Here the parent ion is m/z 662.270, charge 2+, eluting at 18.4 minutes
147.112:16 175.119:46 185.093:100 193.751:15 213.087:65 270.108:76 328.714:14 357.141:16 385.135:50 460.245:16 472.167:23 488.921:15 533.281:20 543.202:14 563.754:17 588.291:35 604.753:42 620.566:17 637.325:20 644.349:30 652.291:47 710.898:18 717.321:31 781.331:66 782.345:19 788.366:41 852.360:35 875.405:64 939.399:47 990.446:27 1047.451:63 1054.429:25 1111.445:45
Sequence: DPGDSAEMM[Oxidation]QAR (0.60); or DPGDSAEM[Oxidation]MQAR (0.40)
Same sequence; the site is what is uncertain.
Protein: 23S rRNA (guanine(745)-N(1))-methyltransferase (rlmA, P36999); Residues: 47-58; Precursor neutral mass: 1322.525 Da
Fragment ions (best match): y1 (175.119) | y5 (652.291) | y6 (781.331) | y7 (852.360) | y8 (939.399) | y9 (1054.429) | y10 (1111.445) | y11++ (604.753) | b2 (213.087) | b3 (270.108) | b4 (385.135) | b5 (472.167) | b6 (543.202) | y5-CH4SO (588.291) | y7-CH4SO (788.366) | y8-CH4SO (875.405) | y10-CH4SO (1047.451) | a2 (185.093) | a4 (357.141)

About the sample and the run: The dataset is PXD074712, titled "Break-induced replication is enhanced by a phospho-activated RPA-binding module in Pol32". Organisms in this study: Escherichia coli and Saccharomyces cerevisiae. Experimental condition: material: recombinant Trx-Pol32 RBM (aa 248-264) fusion protein expressed in E. coli; treatment: in vitro kinase reaction with TAP-tagged Cdc7. For digestion, trypsin was used. Acquisition details: instrument Orbitrap Exploris 480, fragmentation HCD.